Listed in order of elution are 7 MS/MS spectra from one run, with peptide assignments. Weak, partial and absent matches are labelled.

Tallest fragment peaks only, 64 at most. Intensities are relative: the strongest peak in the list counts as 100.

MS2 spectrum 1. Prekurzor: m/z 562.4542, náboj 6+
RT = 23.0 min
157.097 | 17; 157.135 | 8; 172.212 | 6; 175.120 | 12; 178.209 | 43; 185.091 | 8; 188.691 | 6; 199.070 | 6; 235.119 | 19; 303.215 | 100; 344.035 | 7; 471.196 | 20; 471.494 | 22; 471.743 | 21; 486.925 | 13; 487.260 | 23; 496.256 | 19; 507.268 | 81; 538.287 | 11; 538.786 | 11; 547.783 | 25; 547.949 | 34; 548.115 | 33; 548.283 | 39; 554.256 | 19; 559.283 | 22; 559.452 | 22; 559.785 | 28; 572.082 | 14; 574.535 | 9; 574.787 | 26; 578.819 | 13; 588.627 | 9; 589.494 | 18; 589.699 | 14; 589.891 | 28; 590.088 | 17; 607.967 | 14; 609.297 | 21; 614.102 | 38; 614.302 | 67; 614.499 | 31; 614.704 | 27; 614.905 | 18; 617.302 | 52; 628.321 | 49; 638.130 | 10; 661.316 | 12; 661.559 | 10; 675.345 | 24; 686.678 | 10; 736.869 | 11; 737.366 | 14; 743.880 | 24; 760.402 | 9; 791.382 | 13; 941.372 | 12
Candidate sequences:
* SPLKPHGSRDHHHPHEPHEHGRPPPPDKR via the M+1 peak, 0.85
Monoisotopic mass: 3367.6684 Da
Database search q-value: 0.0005
Annotated peaks:
157.097 | 17 (a(2)+); 157.135 | 8 (none); 172.212 | 6 (none); 175.120 | 12 (y(1)+); 178.209 | 43 (none); 185.091 | 8 (b(2)+); 188.691 | 6 (none); 199.070 | 6 (none); 235.119 | 19 (none); 303.215 | 100 (y(2)+); 344.035 | 7 (none); 471.196 | 20 (none); 471.494 | 22 (none); 471.743 | 21 (none); 486.925 | 13 (none); 487.260 | 23 (none); 496.256 | 19 (b(13)+++); 507.268 | 81 (y(13)+++); 538.287 | 11 (b(10)++); 538.786 | 11 (b(10)++ M+1); 547.783 | 25 (y(28)^6); 547.949 | 34 (y(28)^6 M+1); 548.115 | 33 (y(28)^6 M+2); 548.283 | 39 (y(28)^6 M+3); 554.256 | 19 (none); 559.283 | 22 (precursor-H2O^6); 559.452 | 22 (precursor-NH3^6); 559.785 | 28 (none); 572.082 | 14 (none); 574.535 | 9 (none); 574.787 | 26 (none); 578.819 | 13 (y(10)++); 588.627 | 9 (none); 589.494 | 18 (none); 589.699 | 14 (none); 589.891 | 28 (none); 590.088 | 17 (none); 607.967 | 14 (none); 609.297 | 21 (none); 614.102 | 38 (none); 614.302 | 67 (none); 614.499 | 31 (none); 614.704 | 27 (none); 614.905 | 18 (none); 617.302 | 52 (b(16)+++); 628.321 | 49 (y(16)+++); 638.130 | 10 (none); 661.316 | 12 (none); 661.559 | 10 (none); 675.345 | 24 (b(12)++); 686.678 | 10 (none); 736.869 | 11 (none); 737.366 | 14 (none); 743.880 | 24 (b(13)++); 760.402 | 9 (y(13)++); 791.382 | 13 (none); 941.372 | 12 (none)

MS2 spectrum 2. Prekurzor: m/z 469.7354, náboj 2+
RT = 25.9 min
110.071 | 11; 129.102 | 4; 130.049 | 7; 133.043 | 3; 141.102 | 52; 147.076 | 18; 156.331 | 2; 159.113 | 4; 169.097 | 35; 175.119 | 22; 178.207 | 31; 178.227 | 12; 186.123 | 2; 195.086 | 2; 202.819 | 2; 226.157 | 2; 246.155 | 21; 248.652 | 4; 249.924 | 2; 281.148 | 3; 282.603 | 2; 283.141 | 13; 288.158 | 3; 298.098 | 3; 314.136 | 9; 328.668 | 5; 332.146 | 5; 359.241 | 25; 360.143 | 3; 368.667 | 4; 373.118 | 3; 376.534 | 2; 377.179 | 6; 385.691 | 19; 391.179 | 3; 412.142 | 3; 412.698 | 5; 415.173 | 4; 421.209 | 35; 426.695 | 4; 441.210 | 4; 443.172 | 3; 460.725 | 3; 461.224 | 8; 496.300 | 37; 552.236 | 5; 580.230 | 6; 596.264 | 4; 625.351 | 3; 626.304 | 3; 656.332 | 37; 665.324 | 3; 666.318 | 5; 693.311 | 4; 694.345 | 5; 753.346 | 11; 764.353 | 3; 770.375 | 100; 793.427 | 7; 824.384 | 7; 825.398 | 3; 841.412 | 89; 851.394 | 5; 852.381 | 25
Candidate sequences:
* PANC[Carbamidomethyl]HLAR, 0.99
Monoisotopic mass: 937.4552 Da
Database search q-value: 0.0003
Annotated peaks:
110.071 | 11 (H immonium); 129.102 | 4 (none); 130.049 | 7 (none); 133.043 | 3 (C(cam) immonium); 141.102 | 52 (a(2)+); 147.076 | 18 (none); 156.331 | 2 (none); 159.113 | 4 (none); 169.097 | 35 (b(2)+); 175.119 | 22 (y(1)+); 178.207 | 31 (none); 178.227 | 12 (none); 186.123 | 2 (none); 195.086 | 2 (none); 202.819 | 2 (none); 226.157 | 2 (none); 246.155 | 21 (y(2)+); 248.652 | 4 (y(4)++); 249.924 | 2 (none); 281.148 | 3 (none); 282.603 | 2 (none); 283.141 | 13 (b(3)+); 288.158 | 3 (none); 298.098 | 3 (internal-C[Carbamidomethyl]H); 314.136 | 9 (none); 328.668 | 5 (y(5)++); 332.146 | 5 (none); 359.241 | 25 (y(3)+); 360.143 | 3 (none); 368.667 | 4 (none); 373.118 | 3 (none); 376.534 | 2 (none); 377.179 | 6 (y(6)-NH3++); 385.691 | 19 (y(6)++); 391.179 | 3 (none); 412.142 | 3 (internal-NC[Carbamidomethyl]H); 412.698 | 5 (y(7)-NH3++); 415.173 | 4 (a(4)+); 421.209 | 35 (y(7)++); 426.695 | 4 (none); 441.210 | 4 (none); 443.172 | 3 (b(4)+); 460.725 | 3 (none); 461.224 | 8 (precursor-NH3++); 496.300 | 37 (y(4)+); 552.236 | 5 (a(5)+); 580.230 | 6 (b(5)+); 596.264 | 4 (none); 625.351 | 3 (none); 626.304 | 3 (none); 656.332 | 37 (y(5)+); 665.324 | 3 (a(6)+); 666.318 | 5 (none); 693.311 | 4 (b(6)+); 694.345 | 5 (none); 753.346 | 11 (y(6)-NH3+); 764.353 | 3 (b(7)+); 770.375 | 100 (y(6)+); 793.427 | 7 (none); 824.384 | 7 (y(7)-NH3+); 825.398 | 3 (none); 841.412 | 89 (y(7)+); 851.394 | 5 (none); 852.381 | 25 (none)

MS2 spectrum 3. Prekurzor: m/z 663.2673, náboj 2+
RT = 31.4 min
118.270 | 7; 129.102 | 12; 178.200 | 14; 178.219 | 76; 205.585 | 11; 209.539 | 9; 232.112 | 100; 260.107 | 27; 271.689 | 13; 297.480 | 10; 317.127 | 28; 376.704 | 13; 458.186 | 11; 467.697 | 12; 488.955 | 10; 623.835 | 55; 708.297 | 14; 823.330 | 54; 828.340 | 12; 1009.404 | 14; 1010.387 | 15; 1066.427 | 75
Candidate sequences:
* C[Carbamidomethyl]VGWN[Deamidated]GQC[Carbamidomethyl]SEK, 0.90
Monoisotopic mass: 1324.5176 Da
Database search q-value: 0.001
Annotated peaks:
118.270 | 7 (none); 129.102 | 12 (y(1)-H2O+); 178.200 | 14 (none); 178.219 | 76 (none); 205.585 | 11 (none); 209.539 | 9 (none); 232.112 | 100 (a(2)+); 260.107 | 27 (b(2)+); 271.689 | 13 (none); 297.480 | 10 (none); 317.127 | 28 (b(3)+); 376.704 | 13 (none); 458.186 | 11 (none); 467.697 | 12 (none); 488.955 | 10 (none); 623.835 | 55 (none); 708.297 | 14 (y(6)+); 823.330 | 54 (y(7)+); 828.340 | 12 (none); 1009.404 | 14 (y(8)+); 1010.387 | 15 (none); 1066.427 | 75 (y(9)+)

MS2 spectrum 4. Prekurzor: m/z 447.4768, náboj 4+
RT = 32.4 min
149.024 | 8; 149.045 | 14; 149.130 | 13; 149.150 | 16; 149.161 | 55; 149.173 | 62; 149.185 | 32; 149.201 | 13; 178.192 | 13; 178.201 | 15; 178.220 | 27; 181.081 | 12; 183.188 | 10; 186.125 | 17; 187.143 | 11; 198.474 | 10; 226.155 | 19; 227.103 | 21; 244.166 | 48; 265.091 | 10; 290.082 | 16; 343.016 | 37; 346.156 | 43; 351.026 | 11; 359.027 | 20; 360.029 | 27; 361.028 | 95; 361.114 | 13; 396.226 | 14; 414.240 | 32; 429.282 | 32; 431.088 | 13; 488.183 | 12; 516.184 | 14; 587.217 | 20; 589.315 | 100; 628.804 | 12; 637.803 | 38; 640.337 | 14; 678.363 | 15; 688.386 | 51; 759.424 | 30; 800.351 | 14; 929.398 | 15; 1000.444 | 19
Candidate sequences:
* VGDKLPEC[Carbamidomethyl]EAVC[Carbamidomethyl]GKPK, 0.90
Monoisotopic mass: 1785.8753 Da
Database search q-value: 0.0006
Annotated peaks:
149.024 | 8 (none); 149.045 | 14 (none); 149.130 | 13 (none); 149.150 | 16 (none); 149.161 | 55 (none); 149.173 | 62 (none); 149.185 | 32 (none); 149.201 | 13 (none); 178.192 | 13 (none); 178.201 | 15 (none); 178.220 | 27 (none); 181.081 | 12 (none); 183.188 | 10 (none); 186.125 | 17 (none); 187.143 | 11 (none); 198.474 | 10 (none); 226.155 | 19 (y(2)-H2O+); 227.103 | 21 (none); 244.166 | 48 (y(2)+); 265.091 | 10 (none); 290.082 | 16 (none); 343.016 | 37 (none); 346.156 | 43 (internal-C[Carbamidomethyl]GK); 351.026 | 11 (none); 359.027 | 20 (none); 360.029 | 27 (none); 361.028 | 95 (none); 361.114 | 13 (none); 396.226 | 14 (none); 414.240 | 32 (internal-GDKL); 429.282 | 32 (y(4)+); 431.088 | 13 (none); 488.183 | 12 (none); 516.184 | 14 (none); 587.217 | 20 (internal-PEC[Carbamidomethyl]EA); 589.315 | 100 (y(5)+); 628.804 | 12 (y(11)-H2O++); 637.803 | 38 (y(11)++); 640.337 | 14 (none); 678.363 | 15 (none); 688.386 | 51 (y(6)+); 759.424 | 30 (y(7)+); 800.351 | 14 (none); 929.398 | 15 (none); 1000.444 | 19 (none)

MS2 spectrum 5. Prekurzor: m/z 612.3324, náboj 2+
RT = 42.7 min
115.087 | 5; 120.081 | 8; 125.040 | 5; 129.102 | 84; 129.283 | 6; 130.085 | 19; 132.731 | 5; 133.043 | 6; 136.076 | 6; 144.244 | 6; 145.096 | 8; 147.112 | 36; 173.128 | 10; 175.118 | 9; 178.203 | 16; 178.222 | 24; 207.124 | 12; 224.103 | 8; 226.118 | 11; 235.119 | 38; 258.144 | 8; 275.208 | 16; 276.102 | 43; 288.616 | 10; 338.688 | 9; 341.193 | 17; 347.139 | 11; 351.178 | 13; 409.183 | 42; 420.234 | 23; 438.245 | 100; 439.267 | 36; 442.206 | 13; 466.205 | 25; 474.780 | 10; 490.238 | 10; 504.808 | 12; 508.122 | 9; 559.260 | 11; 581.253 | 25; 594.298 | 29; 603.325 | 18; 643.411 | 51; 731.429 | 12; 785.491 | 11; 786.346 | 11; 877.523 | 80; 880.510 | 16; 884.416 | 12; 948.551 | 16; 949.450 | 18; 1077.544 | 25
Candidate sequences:
* SGMAPHPSLAKK, 0.80
Annotated peaks:
115.087 | 5 (none); 120.081 | 8 (none); 125.040 | 5 (none); 129.102 | 84 (y(1)-H2O+); 129.283 | 6 (none); 130.085 | 19 (y(1)-NH3+); 132.731 | 5 (none); 133.043 | 6 (none); 136.076 | 6 (none); 144.244 | 6 (none); 145.096 | 8 (none); 147.112 | 36 (y(1)+); 173.128 | 10 (none); 175.118 | 9 (none); 178.203 | 16 (none); 178.222 | 24 (none); 207.124 | 12 (none); 224.103 | 8 (none); 226.118 | 11 (none); 235.119 | 38 (none); 258.144 | 8 (none); 275.208 | 16 (y(2)+); 276.102 | 43 (b(3)+); 288.616 | 10 (none); 338.688 | 9 (none); 341.193 | 17 (none); 347.139 | 11 (b(4)+); 351.178 | 13 (none); 409.183 | 42 (none); 420.234 | 23 (none); 438.245 | 100 (none); 439.267 | 36 (y(8)++); 442.206 | 13 (none); 466.205 | 25 (none); 474.780 | 10 (y(9)++); 490.238 | 10 (none); 504.808 | 12 (none); 508.122 | 9 (none); 559.260 | 11 (none); 581.253 | 25 (b(6)+); 594.298 | 29 (none); 603.325 | 18 (precursor-H2O++); 643.411 | 51 (y(6)+); 731.429 | 12 (none); 785.491 | 11 (none); 786.346 | 11 (none); 877.523 | 80 (y(8)+); 880.510 | 16 (none); 884.416 | 12 (none); 948.551 | 16 (y(9)+); 949.450 | 18 (b(10)+); 1077.544 | 25 (b(11)+)

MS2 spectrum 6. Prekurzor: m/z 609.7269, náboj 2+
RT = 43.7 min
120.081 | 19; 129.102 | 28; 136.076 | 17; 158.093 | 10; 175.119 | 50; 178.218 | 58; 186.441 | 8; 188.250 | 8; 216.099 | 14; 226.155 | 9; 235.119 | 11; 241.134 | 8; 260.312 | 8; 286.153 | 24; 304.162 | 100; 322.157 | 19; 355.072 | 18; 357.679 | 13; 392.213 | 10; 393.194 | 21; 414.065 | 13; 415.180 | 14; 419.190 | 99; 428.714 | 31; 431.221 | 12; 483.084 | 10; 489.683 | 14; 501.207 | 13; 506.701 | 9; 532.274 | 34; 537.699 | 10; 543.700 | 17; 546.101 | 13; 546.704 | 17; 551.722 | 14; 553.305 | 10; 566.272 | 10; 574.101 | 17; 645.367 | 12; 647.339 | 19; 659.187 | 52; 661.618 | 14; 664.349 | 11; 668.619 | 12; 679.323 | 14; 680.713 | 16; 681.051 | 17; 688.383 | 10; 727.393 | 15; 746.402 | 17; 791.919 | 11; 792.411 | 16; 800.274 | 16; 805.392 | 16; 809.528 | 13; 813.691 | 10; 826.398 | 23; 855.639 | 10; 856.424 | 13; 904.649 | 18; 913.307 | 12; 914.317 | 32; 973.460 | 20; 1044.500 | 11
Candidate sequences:
* DNC[Carbamidomethyl]C[Carbamidomethyl]ILDER with an aluminium ion in place of three protons (+23.958 Da) (unlocalised), 0.90
Annotated peaks:
120.081 | 19 (none); 129.102 | 28 (none); 136.076 | 17 (none); 158.093 | 10 (y(1)-NH3+); 175.119 | 50 (y(1)+); 178.218 | 58 (none); 186.441 | 8 (none); 188.250 | 8 (none); 216.099 | 14 (none); 226.155 | 9 (none); 235.119 | 11 (none); 241.134 | 8 (none); 260.312 | 8 (none); 286.153 | 24 (y(2)-H2O+); 304.162 | 100 (y(2)+); 322.157 | 19 (none); 355.072 | 18 (none); 357.679 | 13 (none); 392.213 | 10 (none); 393.194 | 21 (none); 414.065 | 13 (b(3)+); 415.180 | 14 (none); 419.190 | 99 (y(3)+); 428.714 | 31 (none); 431.221 | 12 (none); 483.084 | 10 (none); 489.683 | 14 (none); 501.207 | 13 (none); 506.701 | 9 (none); 532.274 | 34 (y(4)+); 537.699 | 10 (none); 543.700 | 17 (none); 546.101 | 13 (a(4)+); 546.704 | 17 (none); 551.722 | 14 (none); 553.305 | 10 (none); 566.272 | 10 (none); 574.101 | 17 (b(4)+); 645.367 | 12 (y(5)+); 647.339 | 19 (none); 659.187 | 52 (none); 661.618 | 14 (none); 664.349 | 11 (none); 668.619 | 12 (none); 679.323 | 14 (none); 680.713 | 16 (none); 681.051 | 17 (none); 688.383 | 10 (none); 727.393 | 15 (none); 746.402 | 17 (none); 791.919 | 11 (none); 792.411 | 16 (none); 800.274 | 16 (b(6)+); 805.392 | 16 (y(6)+); 809.528 | 13 (none); 813.691 | 10 (none); 826.398 | 23 (none); 855.639 | 10 (none); 856.424 | 13 (none); 904.649 | 18 (none); 913.307 | 12 (none); 914.317 | 32 (none); 973.460 | 20 (none); 1044.500 | 11 (none)

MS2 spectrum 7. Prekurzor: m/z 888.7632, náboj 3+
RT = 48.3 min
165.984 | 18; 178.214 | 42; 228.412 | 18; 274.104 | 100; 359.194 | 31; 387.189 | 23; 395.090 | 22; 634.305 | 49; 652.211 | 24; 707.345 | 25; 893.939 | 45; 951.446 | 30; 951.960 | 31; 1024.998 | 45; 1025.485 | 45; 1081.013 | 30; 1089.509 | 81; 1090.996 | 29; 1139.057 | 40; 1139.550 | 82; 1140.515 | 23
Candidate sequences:
* TGDIVEFDC[Carbamidomethyl]KYGYRPTKSHSFR via the M+1 peak, 0.90
Monoisotopic mass: 2662.2598 Da
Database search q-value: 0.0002
Annotated peaks:
165.984 | 18 (none); 178.214 | 42 (none); 228.412 | 18 (none); 274.104 | 100 (b(3)+); 359.194 | 31 (a(4)+); 387.189 | 23 (b(4)+); 395.090 | 22 (none); 634.305 | 49 (none); 652.211 | 24 (none); 707.345 | 25 (none); 893.939 | 45 (y(14)++); 951.446 | 30 (y(15)++); 951.960 | 31 (none); 1024.998 | 45 (y(16)++); 1025.485 | 45 (none); 1081.013 | 30 (y(17)-NH3++); 1089.509 | 81 (y(17)++); 1090.996 | 29 (none); 1139.057 | 40 (y(18)++); 1139.550 | 82 (y(18)++ M+1); 1140.515 | 23 (none)

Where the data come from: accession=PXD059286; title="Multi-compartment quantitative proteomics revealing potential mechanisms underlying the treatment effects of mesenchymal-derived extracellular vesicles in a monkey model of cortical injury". In terms of species, the sample is from Macaca mulatta. Aged female rhesus monkeys received a cortical injury to the hand area of primary motor cortex and were given intravenous vehicle (PBS) or mesenchymal stromal cell-derived extracellular vesicles; brain tissue, CSF and plasma proteomes were profiled over time. These runs are depleted plasma collected 14 days after injury, before the second infusion, from six monkeys. Recorded for this sample: material: depleted plasma; health: cortical injury of primary motor cortex; time: 14 days after injury (before second infusion). Protease for the digest: trypsin. The mass spectrometer used was Orbitrap Fusion Lumos, with HCD as the fragmentation method.